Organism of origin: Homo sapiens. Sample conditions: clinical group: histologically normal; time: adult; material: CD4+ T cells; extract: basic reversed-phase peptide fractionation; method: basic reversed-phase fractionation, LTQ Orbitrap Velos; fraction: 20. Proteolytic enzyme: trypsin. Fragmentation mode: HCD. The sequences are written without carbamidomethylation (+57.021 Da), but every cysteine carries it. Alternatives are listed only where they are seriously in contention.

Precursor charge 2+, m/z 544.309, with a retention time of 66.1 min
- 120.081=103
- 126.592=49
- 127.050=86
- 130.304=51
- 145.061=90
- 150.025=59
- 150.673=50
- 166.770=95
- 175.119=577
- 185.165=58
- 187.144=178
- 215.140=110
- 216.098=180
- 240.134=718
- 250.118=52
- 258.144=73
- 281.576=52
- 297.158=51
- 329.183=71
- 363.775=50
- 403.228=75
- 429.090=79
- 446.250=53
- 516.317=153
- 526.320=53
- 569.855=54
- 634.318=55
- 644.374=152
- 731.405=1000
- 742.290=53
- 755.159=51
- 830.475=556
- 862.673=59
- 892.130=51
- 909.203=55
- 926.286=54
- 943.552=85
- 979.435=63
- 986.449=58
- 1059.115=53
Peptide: (carb)-TLVSQILDR (confidence 99%)
PTMs: carbamylation on the N-terminus; Molecular formula: C46H82N14O16; Matched intensity: 67%; Cleavages seen: 7 of 8; From protein: Rho family-interacting cell polarization regulator 2 (RIPOR2, Q9Y4F9); Location: 860-868; Residues whose order the peaks leave open: L7-D8
Assigned peaks:
* 731.41 = y6
* 240.13 = b2-H2O
* 175.12 = y1
* 830.48 = y7
* 216.10 = internal-SQ
* 516.32 = y4
* 644.37 = y5
* 145.06 = b1
* 943.55 = y8
* 403.23 = y3
* 258.14 = b2
* 329.18 = internal-SQI